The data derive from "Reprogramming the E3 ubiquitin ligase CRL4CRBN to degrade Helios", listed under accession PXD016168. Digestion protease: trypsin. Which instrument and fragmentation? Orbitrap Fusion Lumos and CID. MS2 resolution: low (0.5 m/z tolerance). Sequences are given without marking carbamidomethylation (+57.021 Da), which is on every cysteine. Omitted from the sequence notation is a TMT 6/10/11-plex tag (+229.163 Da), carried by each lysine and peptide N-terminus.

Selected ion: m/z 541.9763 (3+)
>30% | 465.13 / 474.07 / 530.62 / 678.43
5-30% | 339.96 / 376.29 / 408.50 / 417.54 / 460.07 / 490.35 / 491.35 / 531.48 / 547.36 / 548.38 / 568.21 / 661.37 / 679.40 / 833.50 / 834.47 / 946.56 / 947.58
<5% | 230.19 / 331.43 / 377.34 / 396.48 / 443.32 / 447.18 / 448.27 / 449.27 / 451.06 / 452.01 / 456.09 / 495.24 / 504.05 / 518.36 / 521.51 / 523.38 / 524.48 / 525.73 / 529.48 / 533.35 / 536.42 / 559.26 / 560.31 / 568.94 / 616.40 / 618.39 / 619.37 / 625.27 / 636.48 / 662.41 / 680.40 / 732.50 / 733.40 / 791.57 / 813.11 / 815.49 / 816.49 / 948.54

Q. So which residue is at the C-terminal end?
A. Lysine [K].

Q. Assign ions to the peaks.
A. 339.96: y4++ | 376.29: y1+ | 377.34: y1+ 13C | 396.48: y5++ | 408.50: b6-H2O++ | 417.54: b6++ | 465.13: b7-H2O++ | 474.07: b7++ | 490.35: y2+ | 491.35: y2+ 13C | 530.62: b8-H2O++ | 547.36: y3+ | 568.21: b9++ | 661.37: y4-NH3+ | 678.43: y4+ | 815.49: b6-H2O+ | 833.50: b6+ | 946.56: b7+

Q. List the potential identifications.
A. SSTINTIMGNK, high, 99%

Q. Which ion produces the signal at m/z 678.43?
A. m/z 678.43, ion y4+, the last 4 residues (MGNK), charge 1+.